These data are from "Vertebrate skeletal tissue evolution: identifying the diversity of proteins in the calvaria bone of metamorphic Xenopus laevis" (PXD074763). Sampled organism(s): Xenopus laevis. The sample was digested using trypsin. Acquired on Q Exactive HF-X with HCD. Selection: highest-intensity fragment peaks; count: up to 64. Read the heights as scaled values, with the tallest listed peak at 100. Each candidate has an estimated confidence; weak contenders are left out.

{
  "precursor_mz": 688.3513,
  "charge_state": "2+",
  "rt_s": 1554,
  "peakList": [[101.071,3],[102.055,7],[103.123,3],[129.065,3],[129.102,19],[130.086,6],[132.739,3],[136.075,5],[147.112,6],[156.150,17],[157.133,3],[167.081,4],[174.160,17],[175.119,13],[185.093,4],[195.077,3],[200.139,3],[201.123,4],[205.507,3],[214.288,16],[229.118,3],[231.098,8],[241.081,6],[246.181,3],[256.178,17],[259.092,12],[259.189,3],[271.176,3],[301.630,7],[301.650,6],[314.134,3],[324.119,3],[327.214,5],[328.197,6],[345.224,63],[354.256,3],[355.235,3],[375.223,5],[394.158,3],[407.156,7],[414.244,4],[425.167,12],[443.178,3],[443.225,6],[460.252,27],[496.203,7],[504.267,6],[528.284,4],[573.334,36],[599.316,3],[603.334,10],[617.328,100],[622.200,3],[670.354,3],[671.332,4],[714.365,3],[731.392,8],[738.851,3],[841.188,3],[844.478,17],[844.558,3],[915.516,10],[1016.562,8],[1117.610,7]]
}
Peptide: EETTALQVEEVK, probability 99%
Monoisotopic mass: 1374.6878 Da
Share of listed intensity explained: 25%
Neutral mass: 1374.688 Da
Residues whose order the peaks leave open: none
Identified fragments: 129.102 = y1-H2O | 844.478 = y7 | 259.092 = b2 | 603.334 = y5 | 915.516 = y8 | 731.392 = y6 | 1016.562 = y9 | 231.098 = a2 | 1117.610 = y10 | 102.055 = a1 | 241.081 = b2-H2O | 130.086 = y1-NH3 | 147.112 = y1 | 504.267 = y4 | 375.223 = y3 | 714.365 = y6-NH3 | 246.181 = y2 | 443.178 = b4-H2O | 101.071 = imm(Q)